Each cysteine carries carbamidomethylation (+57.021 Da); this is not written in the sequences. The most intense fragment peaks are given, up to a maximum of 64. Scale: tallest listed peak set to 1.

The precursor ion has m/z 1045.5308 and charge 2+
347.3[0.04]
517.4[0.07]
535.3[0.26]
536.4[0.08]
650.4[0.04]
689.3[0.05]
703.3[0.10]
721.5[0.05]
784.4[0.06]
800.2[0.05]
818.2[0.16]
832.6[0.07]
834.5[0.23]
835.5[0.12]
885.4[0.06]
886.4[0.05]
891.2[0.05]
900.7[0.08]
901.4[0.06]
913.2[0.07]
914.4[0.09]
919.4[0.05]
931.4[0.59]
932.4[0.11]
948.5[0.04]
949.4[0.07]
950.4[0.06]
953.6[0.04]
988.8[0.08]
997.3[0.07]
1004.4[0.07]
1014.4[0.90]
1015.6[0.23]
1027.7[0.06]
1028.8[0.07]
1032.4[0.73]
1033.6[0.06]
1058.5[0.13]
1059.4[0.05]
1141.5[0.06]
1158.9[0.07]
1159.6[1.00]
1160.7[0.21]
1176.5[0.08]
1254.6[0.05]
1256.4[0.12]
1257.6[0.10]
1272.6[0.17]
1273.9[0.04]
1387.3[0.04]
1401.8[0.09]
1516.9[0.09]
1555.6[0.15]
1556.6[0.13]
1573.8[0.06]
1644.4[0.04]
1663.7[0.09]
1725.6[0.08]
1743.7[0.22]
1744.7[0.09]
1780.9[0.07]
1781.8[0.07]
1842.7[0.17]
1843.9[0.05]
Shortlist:
  LAEIFDELTPEEGEAVVTK | 99%
Modified residues: none | Elemental formula: C93H148N20O34 | Monoisotopic mass: 2089.0467 Da | Precursor mass error: +0.2 ppm | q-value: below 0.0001 | Precursor neutral mass: 2089.047 Da
Fragment matches:
y3: 347.3
y5: 517.4
b6: 689.3
y7: 703.3
b7-H2O: 800.2
b7: 818.2
b8-NH3: 914.4
b8: 931.4
b8 iso1: 932.4
y17^2+: 953.6
a9: 1004.4
b9-H2O: 1014.4
b9-H2O iso1: 1015.6
b9: 1032.4
b9 iso1: 1033.6
y10: 1058.5
y10 iso1: 1059.4
y11-H2O: 1141.5
y11: 1159.6
y11 iso1: 1160.7
y12-H2O: 1254.6
y12: 1272.6
y13: 1401.8
y14: 1516.9
b14-H2O: 1555.6
b14-H2O iso1: 1556.6
b14: 1573.8
y15: 1663.7
b16-H2O: 1725.6
b16: 1743.7
b16 iso1: 1744.7
b17: 1842.7
b17 iso1: 1843.9

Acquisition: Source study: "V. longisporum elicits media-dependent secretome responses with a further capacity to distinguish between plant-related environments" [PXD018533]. In terms of species, the sample is from Verticillium longisporum. Sample conditions: strain: Vl43; material: culture supernatant (exoproteome); medium: simulated xylem medium; time: 4 days in test medium after 4 days pre-culture. The peptides come from proteins digested with trypsin. Instrument and fragmentation method: LTQ Orbitrap Velos, CID. Expect fragment mass errors of up to 0.5 m/z.